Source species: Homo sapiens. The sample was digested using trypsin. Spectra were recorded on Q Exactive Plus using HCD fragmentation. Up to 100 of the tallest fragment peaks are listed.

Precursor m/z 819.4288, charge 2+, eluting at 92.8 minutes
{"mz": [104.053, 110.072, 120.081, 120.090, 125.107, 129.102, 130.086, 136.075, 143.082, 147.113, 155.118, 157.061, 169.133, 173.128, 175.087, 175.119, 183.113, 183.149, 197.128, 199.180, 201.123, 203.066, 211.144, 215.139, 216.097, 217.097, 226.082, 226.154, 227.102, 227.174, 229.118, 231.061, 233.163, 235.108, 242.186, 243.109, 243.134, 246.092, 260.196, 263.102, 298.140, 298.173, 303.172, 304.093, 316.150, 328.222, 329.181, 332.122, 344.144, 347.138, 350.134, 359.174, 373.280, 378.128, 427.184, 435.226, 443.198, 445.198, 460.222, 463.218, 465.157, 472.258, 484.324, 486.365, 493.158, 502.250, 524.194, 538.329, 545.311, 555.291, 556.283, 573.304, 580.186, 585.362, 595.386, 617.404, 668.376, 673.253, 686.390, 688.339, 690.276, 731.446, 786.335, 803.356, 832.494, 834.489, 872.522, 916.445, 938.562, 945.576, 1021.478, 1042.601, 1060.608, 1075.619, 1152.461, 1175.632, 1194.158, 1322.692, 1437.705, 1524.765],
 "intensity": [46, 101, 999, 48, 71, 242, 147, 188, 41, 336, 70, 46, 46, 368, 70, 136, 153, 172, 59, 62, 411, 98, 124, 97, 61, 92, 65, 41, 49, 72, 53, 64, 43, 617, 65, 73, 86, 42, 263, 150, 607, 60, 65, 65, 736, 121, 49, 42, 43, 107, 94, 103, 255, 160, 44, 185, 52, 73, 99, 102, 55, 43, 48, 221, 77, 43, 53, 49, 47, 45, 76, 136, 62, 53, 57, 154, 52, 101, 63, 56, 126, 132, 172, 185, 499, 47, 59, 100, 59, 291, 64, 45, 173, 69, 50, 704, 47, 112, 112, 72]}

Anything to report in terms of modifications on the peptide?
Yes; deamidation on N5.

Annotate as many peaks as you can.
147.113 [y1], 260.196 [y2], 373.280 [y3], 486.365 [y4], 617.404 [y5], 731.446 [y6], 832.494 [y7], 945.576 [y8], 1060.608 [y9], 1175.632 [y10], 1322.692 [y11], 1524.765 [y13], 201.123 [b2], 316.150 [b3], 463.218 [b4], 129.102 [y1-H2O], 130.086 [y1-NH3], 242.186 [y2-H2O], 1042.601 [y9-H2O], 183.113 [b2-H2O], 298.140 [b3-H2O], 173.128 [a2], 435.226 [a4], 197.128 [int(IT-H2O)], 199.180 [int(LL-CO)], 203.066 [int(SD)], 215.139 [int(IT)], 216.097 [int(TN)], 227.174 [int(LL)], 229.118 [int(DI)], 231.061 [int(N(deam)D)], 235.108 [int(DF-CO)], 246.092 [int(NM)], 263.102 [int(DF)], 329.181 [int(ITN)], 332.122 [int(SDF-H2O)], 344.144 [int(N(deam)DI)], 347.138 [int(TNM)], 350.134 [int(SDF)], 359.174 [int(NML)], 378.128 [int(DFN(deam))], 460.222 [int(ITNM)], 465.157 [int(SDFN(deam))], 472.258 [int(NMLL)], 493.158 [int(DFN(deam)D)], 104.053 [immonium M], 120.081 [immonium F]

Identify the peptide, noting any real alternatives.
LSDFN(deam)DITNMLLLK
Estimated probability: 99%